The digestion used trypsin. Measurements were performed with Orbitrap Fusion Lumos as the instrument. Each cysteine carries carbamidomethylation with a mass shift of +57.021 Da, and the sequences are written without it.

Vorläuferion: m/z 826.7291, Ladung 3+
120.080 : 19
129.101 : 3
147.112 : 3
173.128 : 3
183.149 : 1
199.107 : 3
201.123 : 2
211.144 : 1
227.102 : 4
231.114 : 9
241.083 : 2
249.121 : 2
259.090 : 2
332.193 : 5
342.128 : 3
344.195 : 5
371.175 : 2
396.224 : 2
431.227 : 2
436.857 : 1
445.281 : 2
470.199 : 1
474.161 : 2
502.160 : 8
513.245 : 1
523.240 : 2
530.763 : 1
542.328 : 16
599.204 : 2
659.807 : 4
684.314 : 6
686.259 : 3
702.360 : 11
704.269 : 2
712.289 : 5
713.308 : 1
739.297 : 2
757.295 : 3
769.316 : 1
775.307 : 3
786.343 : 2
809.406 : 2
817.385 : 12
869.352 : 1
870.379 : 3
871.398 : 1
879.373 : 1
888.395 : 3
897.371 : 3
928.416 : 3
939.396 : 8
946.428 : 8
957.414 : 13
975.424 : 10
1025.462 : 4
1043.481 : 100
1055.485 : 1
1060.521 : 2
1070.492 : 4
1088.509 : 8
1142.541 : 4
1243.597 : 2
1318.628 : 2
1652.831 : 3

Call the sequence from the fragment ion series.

The neutral mass is 2477.165 Da for the 3+ precursor at m/z 826.7291.

From a start of water plus a proton (19.018), the y ions read from the C-terminal end:
y1 147.112: +128.094 = K
y3 332.193: +185.081 = a gap that fits A + N, or G + Q (order open)
y4 445.281: +113.088 = L/I
y5 542.328: +97.047 = P
y6 702.360: +160.032 = C(+57.02)
y7 817.385: +115.025 = D
y8 946.428: +129.043 = E
y9 1043.481: +97.053 = P
y10 1142.541: +99.060 = V
y11 1243.597: +101.056 = T
What is left from the last y ion to MH+: 1234.58 = a gap (residues unknown)

b series, N-terminal residue first, counted from a proton (1.007):
b2 259.090: +258.083 = perhaps E + E
b 704.269: +445.179 = a gap (residues unknown)
b 775.307: +71.038 = A
b 888.395: +113.088 = L/I
b 975.424: +87.029 = S
b 1088.509: +113.085 = L/I

The complement of y 1243.597 lies 147.07 from b 1088.509: F

That gives <258.083><445.179>ALSLFTVPEDCPL<185.081>K; these steps do not settle the rest. Mass does not tell L from I, so L stands for either.

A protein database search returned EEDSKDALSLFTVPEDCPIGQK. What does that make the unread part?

258.083 = EE (calculated 258.085)
445.179 = DSKD (calculated 445.181)
185.081 = GQ (calculated 185.080)
Peptide mass: 2477.163 Da (calculated).

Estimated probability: 99%
Fragment assignments:
y9: 1043.481
imm(F): 120.080
y5: 542.328
b9-H2O: 957.414
y7: 817.385
y6: 702.360
b9: 975.424
int FT-H2O: 231.114
y8: 946.428
int PEDC: 502.160
b10: 1088.509
y3: 332.193
y9-H2O: 1025.462
int PE: 227.102
y10: 1142.541
b10-H2O: 1070.492
b12-H2O^2: 659.807
b8-H2O: 870.379
int PED: 342.128
b8: 888.395
int LS-CO: 173.128
b6-H2O: 686.259
y1-H2O: 129.101
b7-H2O: 757.295
int PE-CO: 199.107
b7: 775.307
y1: 147.112
y8-H2O: 928.416
b2: 259.090
y11: 1243.597
int CPI: 371.175
b6: 704.269
int LS: 201.123
int PIGQ: 396.224
b2-H2O: 241.083
int FT: 249.121
y4: 445.281
int PI: 211.144
int PI-CO: 183.149